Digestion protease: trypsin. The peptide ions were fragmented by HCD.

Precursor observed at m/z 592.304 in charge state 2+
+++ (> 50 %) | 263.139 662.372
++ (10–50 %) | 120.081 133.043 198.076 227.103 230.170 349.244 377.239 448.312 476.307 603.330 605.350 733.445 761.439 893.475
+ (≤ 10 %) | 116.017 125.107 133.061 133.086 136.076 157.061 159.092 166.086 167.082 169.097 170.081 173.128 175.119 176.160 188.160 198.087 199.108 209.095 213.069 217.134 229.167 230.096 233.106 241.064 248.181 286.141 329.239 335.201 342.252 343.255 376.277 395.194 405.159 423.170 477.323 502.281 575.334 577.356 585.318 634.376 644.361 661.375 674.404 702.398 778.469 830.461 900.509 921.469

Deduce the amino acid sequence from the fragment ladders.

The precursor has m/z 592.304 and charge 2+, which gives a neutral mass of 1182.593 Da.

y series read C-terminus first; origin at water plus a proton (19.018):
y1 166.086: +147.068 = F
y2 263.139: +97.053 = P
y3 423.170: +160.031 = C(+57.02)
Whole peptide (MH+) minus the last y ion: 760.43 = a gap that this step does not resolve

b ladder as read from the N-terminus, with a proton (1.007) as the base:
b1 377.239: +376.232 = F with the terminal +229.16
b2 476.307: +99.068 = V
b3 605.350: +129.043 = E
b4 662.372: +57.022 = G
b5 761.439: +99.067 = V
b6 921.469: +160.030 = C(+57.02)
Gap between the last b ion and the whole peptide (MH+, less water): 244.12 = a gap (could be F + P, or L/I + M, in either order)

The peptide in the match is [TMT6plex]-FVEGVC[Carbamidomethyl]PF, at 1182.595 Da by calculation.

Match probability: 99%
What each peak is:
y1 +F	166.09
y2 +P	263.14
y3 +C[Carbamidomethyl]	423.17
b1 +[TMT6plex]-F	377.24
b2 +V	476.31
b3 +E	605.35
b4 +G	662.37
b5 +V	761.44
b6 +C[Carbamidomethyl]	921.47
y3-H2O	405.16
b4-H2O	644.36
a1	349.24
a2	448.31
a3	577.36
a4	634.38
a5	733.45
a6	893.48
VEG internal	286.14
imm F	120.08
imm C(cam)	133.04
whole tag	230.17